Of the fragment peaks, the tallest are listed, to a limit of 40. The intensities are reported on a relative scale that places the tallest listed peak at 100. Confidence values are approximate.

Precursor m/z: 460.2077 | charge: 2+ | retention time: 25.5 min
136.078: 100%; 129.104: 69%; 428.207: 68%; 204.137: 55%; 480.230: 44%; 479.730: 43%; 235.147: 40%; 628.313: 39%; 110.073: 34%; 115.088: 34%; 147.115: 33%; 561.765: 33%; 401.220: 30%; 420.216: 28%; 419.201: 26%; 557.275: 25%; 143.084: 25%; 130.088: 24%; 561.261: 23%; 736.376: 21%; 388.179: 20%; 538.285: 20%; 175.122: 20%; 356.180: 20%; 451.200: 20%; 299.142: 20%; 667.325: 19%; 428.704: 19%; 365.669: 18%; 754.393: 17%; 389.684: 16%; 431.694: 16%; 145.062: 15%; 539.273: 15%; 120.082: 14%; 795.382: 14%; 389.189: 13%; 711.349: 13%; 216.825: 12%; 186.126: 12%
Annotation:
* 147.115 = y1 +K
* 204.137 = y2 +G
* 420.216 = y4 +SE
* 557.275 = y5 +H
* 628.313 = y6 +A
* 388.179 = y7^2 +M[+15.9949]
* 431.694 = y8^2 +S
* 145.062 = b2 +GS
* 129.104 = y1-18
* 130.088 = y1-17
* 186.126 = y2-18
* 711.349 = y7-64
* 356.180 = y7-64^2
* 299.142 = b4-64
* 428.207 = p-64^2
* 451.200 = p-18^2
* 110.073 = immonium H
Interpretation: GSM[+15.9949]AHSEGK
Estimated confidence: very high
Calculated monoisotopic mass: 918.3865 Da | Backbone bonds with an ion: 7 of 8 | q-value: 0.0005 | Neutral mass: 918.401 Da | Cleavage: one end was not made by the enzyme | Stretches of unproven order: S6-E7

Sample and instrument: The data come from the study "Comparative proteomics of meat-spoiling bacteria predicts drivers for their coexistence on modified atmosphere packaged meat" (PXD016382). Proteins were cut into peptides with trypsin. Measured on Q Exactive HF-X (HCD).